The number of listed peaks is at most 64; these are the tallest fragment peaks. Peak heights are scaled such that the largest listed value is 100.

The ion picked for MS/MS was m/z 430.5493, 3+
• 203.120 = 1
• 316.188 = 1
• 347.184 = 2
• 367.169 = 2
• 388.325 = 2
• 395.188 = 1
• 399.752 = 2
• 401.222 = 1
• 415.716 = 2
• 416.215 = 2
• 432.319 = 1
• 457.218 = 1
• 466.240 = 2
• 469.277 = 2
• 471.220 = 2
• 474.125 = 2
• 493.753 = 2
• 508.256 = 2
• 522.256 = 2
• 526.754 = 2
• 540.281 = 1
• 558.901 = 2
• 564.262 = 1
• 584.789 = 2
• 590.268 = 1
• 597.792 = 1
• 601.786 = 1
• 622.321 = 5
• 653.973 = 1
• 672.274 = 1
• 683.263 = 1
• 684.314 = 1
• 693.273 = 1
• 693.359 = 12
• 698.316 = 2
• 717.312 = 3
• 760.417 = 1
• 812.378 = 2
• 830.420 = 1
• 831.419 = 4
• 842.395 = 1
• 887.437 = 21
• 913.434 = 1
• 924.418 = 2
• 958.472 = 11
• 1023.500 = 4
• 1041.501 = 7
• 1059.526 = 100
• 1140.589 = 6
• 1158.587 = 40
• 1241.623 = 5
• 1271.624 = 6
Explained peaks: 622.321 = y_4, 693.359 = y_5 +A, 347.184 = y_5++, 830.420 = y_6 +H, 415.716 = y_6++, 887.437 = y_7 +G, 958.472 = y_8 +A, 1059.526 = y_9 +T, 1158.587 = y_10 +V, 471.220 = y_8-NH3++, 1041.501 = y_9-H2O, 1140.589 = y_10-H2O, 203.120 = a_2, 316.188 = int(TK[+86.0368]), 367.169 = int(TAGH)
First choice: MVTAGHAC[+57.0215]TK[+86.0368]K (85%)
Modified residues: carbamidomethylation on C8 and hydroxyisobutyrylation on K10 | Chemical formula: C53H92N16O17S2 | Precursor error: -0.5 ppm | Bonds covered: 7 of 10 | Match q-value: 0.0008 | Measured neutral mass: 1288.626 Da | Termini: one end was not made by the enzyme

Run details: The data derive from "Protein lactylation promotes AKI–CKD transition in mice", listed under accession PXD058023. The biological source of the sample is Mus musculus. Experimental condition: material: kidney. Proteolytic enzyme: trypsin. The measurements were made on timsTOF Pro. Peaks come from MaxQuant's processed lists, in which most multiply charged fragments are given as 1+.